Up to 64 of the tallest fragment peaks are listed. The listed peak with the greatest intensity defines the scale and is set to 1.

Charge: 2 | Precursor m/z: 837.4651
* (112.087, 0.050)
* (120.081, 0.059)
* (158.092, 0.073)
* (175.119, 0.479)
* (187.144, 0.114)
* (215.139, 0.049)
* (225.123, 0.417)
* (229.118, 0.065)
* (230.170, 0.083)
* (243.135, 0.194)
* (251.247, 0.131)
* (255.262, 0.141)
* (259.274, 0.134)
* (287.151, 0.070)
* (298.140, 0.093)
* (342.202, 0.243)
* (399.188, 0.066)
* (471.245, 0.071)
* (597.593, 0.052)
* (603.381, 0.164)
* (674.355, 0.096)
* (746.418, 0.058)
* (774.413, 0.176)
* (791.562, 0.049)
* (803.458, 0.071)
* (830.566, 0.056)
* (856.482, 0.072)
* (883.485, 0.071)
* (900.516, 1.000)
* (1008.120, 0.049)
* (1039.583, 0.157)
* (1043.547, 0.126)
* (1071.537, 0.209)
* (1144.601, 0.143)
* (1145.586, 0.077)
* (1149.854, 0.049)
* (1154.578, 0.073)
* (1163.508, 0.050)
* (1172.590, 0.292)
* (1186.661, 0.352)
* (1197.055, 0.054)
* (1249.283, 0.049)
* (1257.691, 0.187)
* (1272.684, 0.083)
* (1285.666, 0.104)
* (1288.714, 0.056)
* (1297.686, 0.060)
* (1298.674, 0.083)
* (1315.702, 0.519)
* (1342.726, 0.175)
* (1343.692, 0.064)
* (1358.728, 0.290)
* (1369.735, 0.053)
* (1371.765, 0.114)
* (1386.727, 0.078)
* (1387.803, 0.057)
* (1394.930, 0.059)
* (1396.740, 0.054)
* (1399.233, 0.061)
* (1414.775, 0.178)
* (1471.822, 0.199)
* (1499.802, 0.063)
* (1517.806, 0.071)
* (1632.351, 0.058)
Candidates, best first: {"[Acetyl]-SIVEFRPAETLTIR": "very strong, 99%"}
Chemical formula: C75H124N20O23
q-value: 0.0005
Protein: LIM domain-binding protein 3 (MGAL_10B019870, A0A8B6FH76)
Protein positions: 2-15
Taxon: Mytilus galloprovincialis
Measured neutral mass: 1672.916 Da
Order not shown by the fragments: S1-I2, F5-R6, A8-E9
Annotation: R-NH3 immonium at 112.087 | F immonium at 120.081 | y1-NH3 at 158.092 | y1 at 175.119 | a2 at 215.139 | b2-H2O at 225.123 | internal-VE at 229.118 | b2 at 243.135 | internal-PAE at 298.140 | b3 at 342.202 | internal-PAET at 399.188 | b4 at 471.245 | y5 at 603.381 | a6 at 746.418 | b6 at 774.413 | y7 at 803.458 | y8-NH3 at 883.485 | y8 at 900.516 | y9-NH3 at 1039.583 | a9 at 1043.547 | b9 at 1071.537 | a10 at 1144.601 | b10-H2O at 1154.578 | b10 at 1172.590 | y10-NH3 at 1186.661 | b11 at 1285.666 | y11-NH3 at 1315.702 | a12 at 1358.728 | b12 at 1386.727 | y12-NH3 at 1414.775 | a13 at 1471.822 | b13 at 1499.802

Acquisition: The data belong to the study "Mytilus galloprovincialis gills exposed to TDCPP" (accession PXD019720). This one is from Mytilus galloprovincialis. The proteins had been digested by trypsin. Spectrometer: LTQ Orbitrap Elite.